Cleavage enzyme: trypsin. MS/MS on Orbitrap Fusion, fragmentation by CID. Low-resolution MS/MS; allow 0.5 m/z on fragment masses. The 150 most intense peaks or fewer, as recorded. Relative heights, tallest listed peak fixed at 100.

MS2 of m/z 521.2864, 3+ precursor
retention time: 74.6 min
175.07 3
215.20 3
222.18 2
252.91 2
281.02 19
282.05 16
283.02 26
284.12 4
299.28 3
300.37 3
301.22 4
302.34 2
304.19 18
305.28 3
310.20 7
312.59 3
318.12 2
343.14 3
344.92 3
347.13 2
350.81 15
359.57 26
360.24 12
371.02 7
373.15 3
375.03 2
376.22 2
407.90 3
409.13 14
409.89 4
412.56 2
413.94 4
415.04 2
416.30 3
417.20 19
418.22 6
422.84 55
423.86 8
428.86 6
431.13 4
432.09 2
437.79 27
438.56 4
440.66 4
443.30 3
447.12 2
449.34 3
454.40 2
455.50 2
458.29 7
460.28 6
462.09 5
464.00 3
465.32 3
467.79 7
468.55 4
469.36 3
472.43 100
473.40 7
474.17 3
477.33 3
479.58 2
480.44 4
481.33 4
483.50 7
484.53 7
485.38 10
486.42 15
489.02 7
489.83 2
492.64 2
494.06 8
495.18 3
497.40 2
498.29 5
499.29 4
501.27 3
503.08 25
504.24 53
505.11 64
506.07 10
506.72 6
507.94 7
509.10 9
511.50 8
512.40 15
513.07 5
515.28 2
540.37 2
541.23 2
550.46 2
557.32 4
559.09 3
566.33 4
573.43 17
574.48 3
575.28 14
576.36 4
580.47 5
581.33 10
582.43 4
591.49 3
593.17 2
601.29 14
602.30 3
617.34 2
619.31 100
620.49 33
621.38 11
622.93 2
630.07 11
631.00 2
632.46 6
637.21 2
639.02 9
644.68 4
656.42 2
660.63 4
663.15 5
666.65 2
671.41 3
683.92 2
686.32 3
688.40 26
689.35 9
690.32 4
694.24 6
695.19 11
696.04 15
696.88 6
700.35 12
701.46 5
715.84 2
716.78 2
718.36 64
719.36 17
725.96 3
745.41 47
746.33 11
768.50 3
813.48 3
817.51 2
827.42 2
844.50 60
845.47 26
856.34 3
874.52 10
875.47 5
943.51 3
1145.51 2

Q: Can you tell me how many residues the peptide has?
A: Number of residues: 14.

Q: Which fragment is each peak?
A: y1 175.07, y2 304.19, y3 417.20, y4 504.24, y5 619.31, y6 718.36, y7 817.51, y7++ 409.13, y8 874.52, y8++ 437.79, b5 575.28, b6 688.40, b7 745.41, b8 844.50, b8++ 422.84, b9 943.51, b9++ 472.43, b11 1145.51, b11++ 573.43, b12++ 630.07, y5-H2O 601.29, y6-H2O 700.35, y9-H2O++ 485.38, b5-H2O 557.32, y3 iso1 418.22, b5 iso1 576.36, y5 iso1 620.49, b6 iso1 689.35, y6-H2O iso1 701.46, y6 iso1 719.36, b7 iso1 746.33, b8 iso1 845.47, y8 iso1 875.47

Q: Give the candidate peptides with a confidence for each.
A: FAQDLLGVVDSLER 0.99